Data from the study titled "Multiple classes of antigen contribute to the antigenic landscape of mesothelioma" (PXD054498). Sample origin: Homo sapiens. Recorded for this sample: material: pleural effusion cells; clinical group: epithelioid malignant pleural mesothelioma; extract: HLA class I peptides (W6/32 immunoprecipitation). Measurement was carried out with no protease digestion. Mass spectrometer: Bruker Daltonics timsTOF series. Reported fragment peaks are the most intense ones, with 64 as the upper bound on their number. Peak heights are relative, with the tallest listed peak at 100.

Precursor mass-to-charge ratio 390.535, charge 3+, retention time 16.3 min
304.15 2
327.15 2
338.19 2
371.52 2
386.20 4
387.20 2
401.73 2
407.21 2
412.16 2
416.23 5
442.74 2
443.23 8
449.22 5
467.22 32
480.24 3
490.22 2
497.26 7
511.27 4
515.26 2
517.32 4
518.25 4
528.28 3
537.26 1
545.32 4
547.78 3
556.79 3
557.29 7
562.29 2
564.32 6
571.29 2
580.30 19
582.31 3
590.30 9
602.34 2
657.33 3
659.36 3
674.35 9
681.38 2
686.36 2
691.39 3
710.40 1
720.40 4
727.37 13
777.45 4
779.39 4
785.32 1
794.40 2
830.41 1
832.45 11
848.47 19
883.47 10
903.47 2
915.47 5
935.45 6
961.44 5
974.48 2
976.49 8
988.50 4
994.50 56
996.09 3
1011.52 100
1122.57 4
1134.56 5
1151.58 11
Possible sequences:
- GTQRFLERY (0.99)
PTMs: none
Molecular formula: C52H80N16O15
Cleavages seen: 7 of 8
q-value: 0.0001
From protein: HLA class II histocompatibility antigen, DP beta 1 chain (HLA-DPB1, P04440)
Location: 49-57
Species: Homo sapiens
Observed mass: 1168.583 Da
Peak assignments: 443.23 is b(4) | 449.22 is y(3)-H2O | 467.22 is y(3) | 497.26 is y(7)-H2O^2 | 545.32 is internal-QRFL | 547.78 is y(8)-H2O^2 | 556.79 is y(8)^2 | 562.29 is y(4)-H2O | 580.30 is y(4) | 590.30 is b(5) | 686.36 is b(6)-NH3 | 727.37 is y(5) | 883.47 is y(6) | 988.50 is b(8) | 994.50 is y(7)-NH3 | 1011.52 is y(7)